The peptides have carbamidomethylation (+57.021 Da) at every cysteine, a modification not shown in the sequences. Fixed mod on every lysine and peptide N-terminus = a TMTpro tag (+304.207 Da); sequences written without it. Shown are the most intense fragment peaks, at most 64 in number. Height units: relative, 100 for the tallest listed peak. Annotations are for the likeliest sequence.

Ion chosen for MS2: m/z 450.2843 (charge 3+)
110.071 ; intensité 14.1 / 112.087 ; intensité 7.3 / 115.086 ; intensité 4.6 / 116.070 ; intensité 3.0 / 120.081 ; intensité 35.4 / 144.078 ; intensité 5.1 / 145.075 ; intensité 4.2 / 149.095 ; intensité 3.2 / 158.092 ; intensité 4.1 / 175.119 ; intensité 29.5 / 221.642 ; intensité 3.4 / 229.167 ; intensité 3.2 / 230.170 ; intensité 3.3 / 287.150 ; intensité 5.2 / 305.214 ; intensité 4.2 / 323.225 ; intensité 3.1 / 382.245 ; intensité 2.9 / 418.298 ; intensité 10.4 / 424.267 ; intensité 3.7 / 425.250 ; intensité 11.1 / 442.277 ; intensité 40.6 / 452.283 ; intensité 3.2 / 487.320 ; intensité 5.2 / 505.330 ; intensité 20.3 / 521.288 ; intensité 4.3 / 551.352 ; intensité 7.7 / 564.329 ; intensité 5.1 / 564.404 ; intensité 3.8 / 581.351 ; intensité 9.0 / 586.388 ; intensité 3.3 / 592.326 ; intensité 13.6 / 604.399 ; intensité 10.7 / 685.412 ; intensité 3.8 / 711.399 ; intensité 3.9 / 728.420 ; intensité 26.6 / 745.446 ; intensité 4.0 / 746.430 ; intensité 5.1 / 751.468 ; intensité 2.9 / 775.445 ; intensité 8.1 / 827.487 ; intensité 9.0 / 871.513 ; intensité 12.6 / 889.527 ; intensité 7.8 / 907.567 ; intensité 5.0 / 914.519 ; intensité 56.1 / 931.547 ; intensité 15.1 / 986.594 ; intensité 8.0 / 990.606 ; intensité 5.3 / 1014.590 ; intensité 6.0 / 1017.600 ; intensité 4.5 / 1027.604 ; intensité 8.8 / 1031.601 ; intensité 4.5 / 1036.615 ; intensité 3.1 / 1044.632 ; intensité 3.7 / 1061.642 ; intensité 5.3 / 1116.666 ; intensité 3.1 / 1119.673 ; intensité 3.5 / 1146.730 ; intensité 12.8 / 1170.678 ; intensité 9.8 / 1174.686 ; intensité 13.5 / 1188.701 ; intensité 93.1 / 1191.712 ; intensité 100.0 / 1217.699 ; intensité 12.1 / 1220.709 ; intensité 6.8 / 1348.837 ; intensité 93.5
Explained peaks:
| m/z | ion |
|---|---|
| 175.119 | y1+ |
| 442.277 | y4+ |
| 221.642 | y4++ |
| 745.446 | y6+ |
| 931.547 | y8+ |
| 418.298 | b1+ |
| 505.330 | b2+ |
| 604.399 | b3+ |
| 751.468 | b4+ |
| 907.567 | b5+ |
| 1061.642 | b7+ |
| 158.092 | y1-NH3+ |
| 424.267 | y4-H2O+ |
| 425.250 | y4-NH3+ |
| 581.351 | y5-NH3+ |
| 728.420 | y6-NH3+ |
| 827.487 | y7-NH3+ |
| 914.519 | y8-NH3+ |
| 487.320 | b2-H2O+ |
| 586.388 | b3-H2O+ |
| 1348.837 | precursor+ |
| 112.087 | imm(R-NH3) |
| 120.081 | imm(F) |
| 305.214 | cleaved tag |
Peptide matches:
1. ISVFRPGLR, probability 99%
Modifications: only the fixed ones
Molecular formula: C56[13C]7H106N16[15N]2O14
Precursor error: -0.1 ppm
Matched intensity: 49%
Bonds covered: 7 of 8
Source protein: Single-stranded DNA-binding protein, mitochondrial (Ssbp1, P28042)
Organism: Rattus norvegicus

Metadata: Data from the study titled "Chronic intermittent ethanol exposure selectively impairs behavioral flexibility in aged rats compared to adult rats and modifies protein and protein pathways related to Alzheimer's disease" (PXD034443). organism=Rattus norvegicus. The sample: material: hippocampus; time: aged (70 weeks old at start); tmt mix: ethanol gavage and water gavage rats; fraction: 23. The digestion used trypsin. Acquisition instrument: Q Exactive HF.